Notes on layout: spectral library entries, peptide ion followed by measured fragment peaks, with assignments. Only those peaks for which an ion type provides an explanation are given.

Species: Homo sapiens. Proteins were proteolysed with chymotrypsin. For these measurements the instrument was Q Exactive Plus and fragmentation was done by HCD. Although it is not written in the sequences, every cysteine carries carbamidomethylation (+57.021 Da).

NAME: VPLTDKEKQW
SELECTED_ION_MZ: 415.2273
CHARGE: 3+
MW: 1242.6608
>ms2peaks
159.091 / 0.498 (imm. W)
169.134 / 0.206 (a2)
205.097 / 0.438 (y1)
315.145 / 0.215 (y2-H2O)
316.127 / 0.202 (y2-NH3)
382.205 / 1.000 (y9^3)
427.217 / 0.185 (internal PLTD)
467.733 / 0.289 (y7^2)
524.276 / 0.572 (y8^2)
563.798 / 0.178 (y9-H2O^2)
564.295 / 0.206 (y9-NH3^2)
572.802 / 0.930 (y9^2)
590.294 / 0.159 (y4)
833.411 / 0.221 (y6)
934.462 / 0.619 (y7)
Probability correct: 99%